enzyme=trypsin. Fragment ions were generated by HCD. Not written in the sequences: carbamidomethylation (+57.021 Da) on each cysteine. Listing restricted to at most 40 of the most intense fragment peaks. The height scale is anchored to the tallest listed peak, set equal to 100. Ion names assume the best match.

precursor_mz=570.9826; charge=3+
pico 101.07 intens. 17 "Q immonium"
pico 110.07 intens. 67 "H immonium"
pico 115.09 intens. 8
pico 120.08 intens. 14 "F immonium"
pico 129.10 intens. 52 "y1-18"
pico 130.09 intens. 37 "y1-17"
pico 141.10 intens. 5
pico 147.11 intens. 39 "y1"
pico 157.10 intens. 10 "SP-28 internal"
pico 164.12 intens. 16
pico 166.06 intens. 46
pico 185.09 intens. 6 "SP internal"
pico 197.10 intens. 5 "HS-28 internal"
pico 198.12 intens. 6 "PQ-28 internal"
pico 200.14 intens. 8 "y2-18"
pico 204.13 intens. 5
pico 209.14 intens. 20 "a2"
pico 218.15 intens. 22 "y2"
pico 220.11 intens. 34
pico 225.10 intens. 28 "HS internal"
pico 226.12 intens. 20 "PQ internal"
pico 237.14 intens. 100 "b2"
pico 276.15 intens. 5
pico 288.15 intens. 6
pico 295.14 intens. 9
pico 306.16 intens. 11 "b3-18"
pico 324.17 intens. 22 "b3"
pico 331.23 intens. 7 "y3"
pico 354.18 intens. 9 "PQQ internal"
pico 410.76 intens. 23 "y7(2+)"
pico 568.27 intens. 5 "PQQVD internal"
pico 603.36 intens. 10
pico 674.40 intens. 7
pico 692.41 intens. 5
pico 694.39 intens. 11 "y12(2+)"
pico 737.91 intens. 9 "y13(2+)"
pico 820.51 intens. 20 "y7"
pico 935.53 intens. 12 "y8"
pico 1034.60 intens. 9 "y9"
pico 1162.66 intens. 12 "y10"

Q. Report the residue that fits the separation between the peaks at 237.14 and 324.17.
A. The gap is 87.03, which matches serine (S), residue mass 87.03.

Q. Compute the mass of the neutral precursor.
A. 1709.926 Da, obtained as 3 × (m/z − 1.00728).

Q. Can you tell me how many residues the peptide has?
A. Length: 15 residues.

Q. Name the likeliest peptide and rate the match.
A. VHSPQQVDFRSVLAK (99%)

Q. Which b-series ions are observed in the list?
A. b2 and b3.

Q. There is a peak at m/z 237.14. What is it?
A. The ion b2 accounts for m/z 237.14: the first 2 residues (VH), charge 1+.